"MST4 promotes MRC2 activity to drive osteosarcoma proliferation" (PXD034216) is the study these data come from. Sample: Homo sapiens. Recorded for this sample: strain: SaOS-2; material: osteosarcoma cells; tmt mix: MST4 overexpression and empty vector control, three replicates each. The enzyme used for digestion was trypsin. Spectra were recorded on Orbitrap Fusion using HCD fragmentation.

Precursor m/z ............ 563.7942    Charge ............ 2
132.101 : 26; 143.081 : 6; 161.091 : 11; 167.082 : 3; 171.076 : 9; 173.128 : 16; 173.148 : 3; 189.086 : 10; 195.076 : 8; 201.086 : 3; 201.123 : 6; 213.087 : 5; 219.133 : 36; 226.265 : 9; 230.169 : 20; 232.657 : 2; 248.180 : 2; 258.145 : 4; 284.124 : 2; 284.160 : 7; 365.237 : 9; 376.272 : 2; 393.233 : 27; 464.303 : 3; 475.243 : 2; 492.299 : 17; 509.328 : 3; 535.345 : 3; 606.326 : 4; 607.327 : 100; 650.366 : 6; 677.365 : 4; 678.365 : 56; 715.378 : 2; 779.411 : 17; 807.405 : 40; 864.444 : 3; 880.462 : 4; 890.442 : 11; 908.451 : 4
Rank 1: [TMT6plex]-YVDAETSL
ID confidence: 0.99
Modifications: a TMT 6/10/11-plex tag on the N-terminus; Theoretical neutral mass: 1125.5757 Da; Precursor mass error: -1.6 ppm; Bonds covered: 7 of 7; Protein match: Sodium bicarbonate cotransporter 3 (SLC4A7, Q9Y6M7); Location: 1207-1214; Organism: Homo sapiens; Measured neutral mass: 1125.574 Da; Residues whose order the peaks leave open: none
Ions assigned: y1 at 132.101, y2 at 219.133, b1 at 393.233, b2 at 492.299, b3 at 607.327, b4 at 678.365, b5 at 807.405, b6 at 908.451, y2-H2O at 201.123, b6-H2O at 890.442, a1 at 365.237, a2 at 464.303, a4 at 650.366, a5 at 779.411, a6 at 880.462, internal-TS-CO at 161.091, internal-TS-H2O at 171.076, internal-TS at 189.086, internal-AE at 201.086, whole tag at 230.169